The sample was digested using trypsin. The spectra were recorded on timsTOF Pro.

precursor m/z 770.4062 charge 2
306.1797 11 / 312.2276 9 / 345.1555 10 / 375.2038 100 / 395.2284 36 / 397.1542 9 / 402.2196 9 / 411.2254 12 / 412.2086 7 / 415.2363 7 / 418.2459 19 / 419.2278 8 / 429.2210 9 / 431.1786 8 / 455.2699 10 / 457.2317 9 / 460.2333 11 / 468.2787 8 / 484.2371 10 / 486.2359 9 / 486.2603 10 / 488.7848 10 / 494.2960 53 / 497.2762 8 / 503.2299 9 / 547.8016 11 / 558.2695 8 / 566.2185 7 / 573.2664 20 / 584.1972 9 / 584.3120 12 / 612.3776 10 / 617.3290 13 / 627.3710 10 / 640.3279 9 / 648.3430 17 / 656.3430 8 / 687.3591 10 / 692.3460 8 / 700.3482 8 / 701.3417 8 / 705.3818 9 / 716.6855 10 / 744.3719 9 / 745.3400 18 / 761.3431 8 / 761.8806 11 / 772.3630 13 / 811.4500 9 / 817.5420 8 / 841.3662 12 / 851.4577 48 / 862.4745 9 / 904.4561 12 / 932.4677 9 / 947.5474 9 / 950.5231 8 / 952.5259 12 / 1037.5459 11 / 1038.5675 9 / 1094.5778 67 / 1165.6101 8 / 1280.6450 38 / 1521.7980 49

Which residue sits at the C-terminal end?
K, that is, lysine.

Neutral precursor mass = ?
That works out to 1538.798 Da: (m/z − 1.00728) × 2.

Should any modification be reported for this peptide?
No reportable modification.

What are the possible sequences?
FLNAGSVDEIVFTK (99%)

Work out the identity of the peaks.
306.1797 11 ? / 312.2276 9 ? / 345.1555 10 ? / 375.2038 100 b3 / 395.2284 36 y3 / 397.1542 9 ? / 402.2196 9 ? / 411.2254 12 ? / 412.2086 7 ? / 415.2363 7 ? / 418.2459 19 ? / 419.2278 8 ? / 429.2210 9 b4-NH3 / 431.1786 8 internal SVDE / 455.2699 10 ? / 457.2317 9 internal VDEI / 460.2333 11 ? / 468.2787 8 ? / 484.2371 10 ? / 486.2359 9 b5-NH3 / 486.2603 10 ? / 488.7848 10 ? / 494.2960 53 y4 / 497.2762 8 ? / 503.2299 9 ? / 547.8016 11 ? / 558.2695 8 ? / 566.2185 7 ? / 573.2664 20 b6-NH3 / 584.1972 9 ? / 584.3120 12 ? / 612.3776 10 ? / 617.3290 13 ? / 627.3710 10 ? / 640.3279 9 y12^2 / 648.3430 17 ? / 656.3430 8 ? / 687.3591 10 ? / 692.3460 8 ? / 700.3482 8 ? / 701.3417 8 ? / 705.3818 9 ? / 716.6855 10 ? / 744.3719 9 ? / 745.3400 18 ? / 761.3431 8 ? / 761.8806 11 prec-NH3^2 / 772.3630 13 ? / 811.4500 9 ? / 817.5420 8 ? / 841.3662 12 ? / 851.4577 48 y7 / 862.4745 9 ? / 904.4561 12 ? / 932.4677 9 ? / 947.5474 9 ? / 950.5231 8 y8 / 952.5259 12 ? / 1037.5459 11 y9 / 1038.5675 9 ? / 1094.5778 67 y10 / 1165.6101 8 y11 / 1280.6450 38 ? / 1521.7980 49 ?

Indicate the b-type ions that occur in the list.
b3.